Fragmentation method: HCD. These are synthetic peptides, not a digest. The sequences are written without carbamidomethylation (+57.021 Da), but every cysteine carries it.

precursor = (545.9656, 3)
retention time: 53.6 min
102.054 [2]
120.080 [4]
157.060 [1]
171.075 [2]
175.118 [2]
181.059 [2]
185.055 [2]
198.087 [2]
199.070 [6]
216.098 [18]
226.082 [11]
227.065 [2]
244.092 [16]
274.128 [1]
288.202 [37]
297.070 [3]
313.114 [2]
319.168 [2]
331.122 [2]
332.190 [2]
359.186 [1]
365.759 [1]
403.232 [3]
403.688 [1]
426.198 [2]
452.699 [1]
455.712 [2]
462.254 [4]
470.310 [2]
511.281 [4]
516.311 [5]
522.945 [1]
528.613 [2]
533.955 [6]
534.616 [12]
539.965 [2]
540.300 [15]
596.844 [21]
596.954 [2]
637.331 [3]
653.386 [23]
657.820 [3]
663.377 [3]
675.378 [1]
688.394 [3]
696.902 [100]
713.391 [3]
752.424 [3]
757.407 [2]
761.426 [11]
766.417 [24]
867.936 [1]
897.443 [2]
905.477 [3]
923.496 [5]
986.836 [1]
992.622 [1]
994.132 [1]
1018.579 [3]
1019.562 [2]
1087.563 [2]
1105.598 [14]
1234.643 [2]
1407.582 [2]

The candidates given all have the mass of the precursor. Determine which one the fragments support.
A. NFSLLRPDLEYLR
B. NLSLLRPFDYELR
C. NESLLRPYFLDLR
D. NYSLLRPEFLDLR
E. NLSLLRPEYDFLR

It's C: NESLLRPYFLDLR. Count the b and y ions that match: 4 for A, 3 for B, 16 for C, 7 for D and 3 for E.

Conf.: 99%
Peak labels:
102.054 → immonium E
120.080 → immonium F
175.118 → y1
216.098 → a2
226.082 → b2-H2O
227.065 → b2-NH3
244.092 → b2
288.202 → y2
313.114 → b3-H2O
331.122 → b3
332.190 → y5^2
403.232 → y3
426.198 → b4-H2O
462.254 → y7^2
470.310 → internal SLLR
516.311 → y4
539.965 → precursor-H2O^3
540.300 → y8^2
596.844 → y9^2
653.386 → y10^2
663.377 → y5
688.394 → y11-NH3^2
696.902 → y11^2
713.391 → b6
752.424 → y12-H2O^2
761.426 → y12^2
905.477 → y7-H2O
923.496 → y7